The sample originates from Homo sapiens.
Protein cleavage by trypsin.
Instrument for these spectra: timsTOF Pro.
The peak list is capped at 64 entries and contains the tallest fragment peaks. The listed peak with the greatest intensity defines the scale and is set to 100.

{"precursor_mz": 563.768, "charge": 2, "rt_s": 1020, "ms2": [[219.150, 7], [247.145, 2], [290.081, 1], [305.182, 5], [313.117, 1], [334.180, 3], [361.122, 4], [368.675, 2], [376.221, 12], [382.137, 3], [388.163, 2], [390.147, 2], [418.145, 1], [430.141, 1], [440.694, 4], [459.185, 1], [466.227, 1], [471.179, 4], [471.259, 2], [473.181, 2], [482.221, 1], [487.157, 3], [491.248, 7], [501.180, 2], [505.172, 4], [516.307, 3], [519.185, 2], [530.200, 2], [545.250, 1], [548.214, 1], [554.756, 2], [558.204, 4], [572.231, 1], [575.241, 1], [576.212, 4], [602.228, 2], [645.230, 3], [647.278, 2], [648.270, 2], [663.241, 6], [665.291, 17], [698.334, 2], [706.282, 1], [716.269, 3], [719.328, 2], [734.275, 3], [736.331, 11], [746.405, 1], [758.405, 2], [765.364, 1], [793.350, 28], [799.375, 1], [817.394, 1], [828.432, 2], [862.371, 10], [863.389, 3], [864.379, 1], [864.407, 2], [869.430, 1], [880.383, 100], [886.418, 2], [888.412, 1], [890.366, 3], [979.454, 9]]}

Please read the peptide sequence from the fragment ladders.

Precursor neutral mass is 1125.521 Da (m/z 563.768, charge state 2+).

y series, C-terminal end first, starting from the mass of water plus a proton (19.018):
y ion 305.182: +286.164 = a gap of unknown composition
y ion 376.221: +71.039 = A
y ion 491.248: +115.027 = D
y ion 665.291: +174.043 = C(+71.04)
y ion 736.331: +71.040 = A
y ion 793.350: +57.019 = G
y ion 880.383: +87.033 = S
y ion 979.454: +99.071 = V
Subtracting the last y ion from MH+: 147.07 = F

Beginning at a proton (1.007), read the b ions from the N-terminus:
b2 247.145: +246.138 = a gap consistent with F + V
b3 334.180: +87.035 = S

That gives FVSGAC[Propionamide]DA[286.164]; these steps do not settle the rest.

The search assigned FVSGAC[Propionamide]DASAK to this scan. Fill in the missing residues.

286.164: SAK, 286.164 by calculation
Peptide mass: 1125.512 Da (calculated).

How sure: 0.99
Ion assignments: 219.15 is a2; 247.15 is b2; 290.08 is int. C[Propionamide]D; 305.18 is y3; 334.18 is b3; 368.68 is y7++; 376.22 is y4; 390.15 is int. SGAC[Propionamide]; 440.69 is y9++; 491.25 is y5; 554.76 is precursor-H2O++; 647.28 is y6-H2O; 648.27 is y6-NH3; 665.29 is y6; 736.33 is y7; 793.35 is y8; 862.37 is y9-H2O; 880.38 is y9; 979.45 is y10